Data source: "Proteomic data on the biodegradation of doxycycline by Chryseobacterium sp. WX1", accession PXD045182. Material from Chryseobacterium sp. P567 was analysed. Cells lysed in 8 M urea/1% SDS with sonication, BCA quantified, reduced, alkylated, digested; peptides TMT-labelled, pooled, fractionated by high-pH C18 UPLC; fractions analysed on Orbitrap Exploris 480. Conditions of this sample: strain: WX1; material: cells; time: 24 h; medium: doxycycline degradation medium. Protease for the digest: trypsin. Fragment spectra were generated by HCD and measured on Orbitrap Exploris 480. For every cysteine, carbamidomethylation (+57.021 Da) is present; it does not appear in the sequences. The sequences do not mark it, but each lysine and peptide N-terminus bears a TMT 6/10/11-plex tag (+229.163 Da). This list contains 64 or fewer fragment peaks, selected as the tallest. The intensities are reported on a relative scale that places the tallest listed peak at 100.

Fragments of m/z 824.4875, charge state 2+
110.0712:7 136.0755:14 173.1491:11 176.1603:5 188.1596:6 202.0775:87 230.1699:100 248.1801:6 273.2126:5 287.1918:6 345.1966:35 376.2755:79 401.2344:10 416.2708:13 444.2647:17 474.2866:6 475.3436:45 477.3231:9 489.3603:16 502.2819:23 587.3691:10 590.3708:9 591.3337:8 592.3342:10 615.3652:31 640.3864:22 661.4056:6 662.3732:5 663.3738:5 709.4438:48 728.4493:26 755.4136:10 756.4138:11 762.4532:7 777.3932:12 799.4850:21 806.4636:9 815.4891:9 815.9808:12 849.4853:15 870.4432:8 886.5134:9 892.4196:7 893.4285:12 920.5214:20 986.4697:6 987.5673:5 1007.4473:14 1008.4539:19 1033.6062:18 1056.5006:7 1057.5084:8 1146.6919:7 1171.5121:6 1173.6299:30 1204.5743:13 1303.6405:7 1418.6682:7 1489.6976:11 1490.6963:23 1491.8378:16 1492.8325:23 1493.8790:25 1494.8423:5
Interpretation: GNTILASTADVK
Confidence in the match: 0.99
PTMs: only the fixed ones
Bond coverage: 11 of 11
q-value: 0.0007
Source protein: T9SS C-terminal target domain-containing protein (EU348_04270, A0A411DJD5)
Neutral mass: 1646.960 Da
Stretches of unproven order: none
Fragment annotation:
- whole tag, 230.1699
- y1, 376.2755
- y2, 475.3436
- b4, 615.3652
- b10, 1173.6299
- b5, 728.4493
- b3, 502.2819
- b6, 799.4850
- y7, 920.5214
- y8, 1033.6062
- y6, 849.4853
- prec-NH3++, 815.9808
- b2, 401.2344
- a4, 587.3691
- b7, 886.5134
- prec-H2O++, 815.4891
- y3, 590.3708
- y5, 762.4532
- y9, 1146.6919
- a3, 474.2866
- b1, 287.1918
- y4, 661.4056
- b8, 987.5673